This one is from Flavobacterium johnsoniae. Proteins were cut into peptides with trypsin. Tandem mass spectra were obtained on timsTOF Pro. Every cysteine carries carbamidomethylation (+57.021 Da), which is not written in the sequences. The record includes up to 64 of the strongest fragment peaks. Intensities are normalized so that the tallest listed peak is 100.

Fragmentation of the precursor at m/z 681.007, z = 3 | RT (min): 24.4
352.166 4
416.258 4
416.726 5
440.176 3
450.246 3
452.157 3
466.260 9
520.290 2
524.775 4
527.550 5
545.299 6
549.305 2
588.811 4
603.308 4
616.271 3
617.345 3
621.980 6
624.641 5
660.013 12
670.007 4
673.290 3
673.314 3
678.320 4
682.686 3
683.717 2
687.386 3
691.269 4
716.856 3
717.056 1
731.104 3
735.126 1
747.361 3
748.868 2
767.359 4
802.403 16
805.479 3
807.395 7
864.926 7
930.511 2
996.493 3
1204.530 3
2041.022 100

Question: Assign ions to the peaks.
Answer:
p: 2041.022
y7: 802.403
y15^2: 864.926
y4: 545.299
b9-17^2: 416.726
y3: 416.258
y6: 687.386
b5: 450.246
b10: 996.493
b15^2: 748.868
b6: 549.305
y8: 930.511

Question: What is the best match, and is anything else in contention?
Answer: LGAAHVVNSM(+15.99)DKDAAEQIR (prob. 0.99)

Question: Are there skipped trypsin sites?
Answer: The sequence shows 1: after K12.

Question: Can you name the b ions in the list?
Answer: b5, b6, b10 and b15.

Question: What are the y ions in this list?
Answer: y3, y4, y6, y7, y8 and y15.

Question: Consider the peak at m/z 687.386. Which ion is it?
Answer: The ion at m/z 687.386 is y6, corresponding to the last 6 residues (AAEQIR), charge 1+.